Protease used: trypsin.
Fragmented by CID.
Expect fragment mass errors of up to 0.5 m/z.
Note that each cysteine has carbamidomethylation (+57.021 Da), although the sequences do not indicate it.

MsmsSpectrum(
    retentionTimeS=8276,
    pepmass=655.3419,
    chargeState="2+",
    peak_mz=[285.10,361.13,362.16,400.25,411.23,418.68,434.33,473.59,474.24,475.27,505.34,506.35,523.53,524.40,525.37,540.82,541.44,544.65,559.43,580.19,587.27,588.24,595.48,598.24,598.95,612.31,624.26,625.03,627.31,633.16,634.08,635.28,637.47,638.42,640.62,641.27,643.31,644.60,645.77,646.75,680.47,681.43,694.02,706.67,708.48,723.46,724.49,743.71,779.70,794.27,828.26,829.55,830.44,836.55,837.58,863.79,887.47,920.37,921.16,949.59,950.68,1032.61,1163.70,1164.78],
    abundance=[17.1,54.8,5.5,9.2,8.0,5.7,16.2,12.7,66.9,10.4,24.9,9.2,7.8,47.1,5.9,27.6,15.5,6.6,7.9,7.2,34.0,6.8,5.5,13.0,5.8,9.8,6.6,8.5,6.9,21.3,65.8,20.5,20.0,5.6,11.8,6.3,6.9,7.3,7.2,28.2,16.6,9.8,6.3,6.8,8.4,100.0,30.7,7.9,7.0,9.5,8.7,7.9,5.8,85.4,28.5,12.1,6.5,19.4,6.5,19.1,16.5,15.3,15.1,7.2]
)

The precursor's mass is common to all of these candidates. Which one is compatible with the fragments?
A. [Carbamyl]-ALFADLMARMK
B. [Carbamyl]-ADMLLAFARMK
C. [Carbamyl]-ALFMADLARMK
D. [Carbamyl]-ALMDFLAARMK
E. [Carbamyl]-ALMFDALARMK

It is B, [Carbamyl]-ADMLLAFARMK. Ion matches (b and y): 6 for A, 13 for B, 7 for C, 9 for D and 7 for E.

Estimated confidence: 0.90
Matched peaks:
723.46: y6
836.55: y7
474.24: b4
361.13: b3
587.27: b5
724.49: y6 M+1
837.58: y7 M+1
540.82: y9²⁺
505.34: y4
949.59: y8
434.33: y3
1032.61: b9
1163.70: b10
475.27: b4 M+1
506.35: y4 M+1
559.43: a5
1164.78: b10 M+1
588.24: b5 M+1
362.16: b3 M+1